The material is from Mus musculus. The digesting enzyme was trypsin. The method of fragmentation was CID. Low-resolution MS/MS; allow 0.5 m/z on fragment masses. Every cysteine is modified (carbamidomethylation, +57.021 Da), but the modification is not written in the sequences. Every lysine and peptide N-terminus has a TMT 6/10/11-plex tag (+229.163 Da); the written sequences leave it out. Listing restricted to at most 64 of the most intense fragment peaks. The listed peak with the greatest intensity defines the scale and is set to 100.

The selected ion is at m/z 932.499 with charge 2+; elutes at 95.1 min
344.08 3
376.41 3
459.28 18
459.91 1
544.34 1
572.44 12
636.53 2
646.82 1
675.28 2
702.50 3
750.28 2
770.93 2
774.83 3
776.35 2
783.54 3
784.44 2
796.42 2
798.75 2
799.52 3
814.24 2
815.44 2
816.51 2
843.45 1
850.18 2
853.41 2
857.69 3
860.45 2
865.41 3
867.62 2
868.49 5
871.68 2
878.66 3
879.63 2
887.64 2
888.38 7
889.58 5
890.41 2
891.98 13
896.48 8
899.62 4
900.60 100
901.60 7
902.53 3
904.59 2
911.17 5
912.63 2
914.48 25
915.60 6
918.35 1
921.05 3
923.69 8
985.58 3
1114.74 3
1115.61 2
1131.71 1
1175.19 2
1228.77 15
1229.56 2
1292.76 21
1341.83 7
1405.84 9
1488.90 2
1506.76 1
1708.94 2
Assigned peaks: y1 at 376.41, y3 at 636.53, y9 at 1292.76, y10 at 1405.84, b2 at 459.28, b3 at 572.44, b6 at 857.69, b7 at 985.58, b8 at 1114.74, b9 at 1228.77, b10 at 1341.83, p-H2O 2+ at 923.69, b8 isotope at 1115.61
Leading candidate: NDIPSTQENLM(ox)K
Reliability: 99%
Explained intensity: 28%
Bond coverage: 8 of 11
Protein match: Transforming growth factor beta receptor type 3 (Tgfbr3, A0A0R4J097)
Protein positions: 320-331
Organism: Mus musculus
Neutral mass: 1862.983 Da
Stretches of unproven order: N1-D2, P4-T6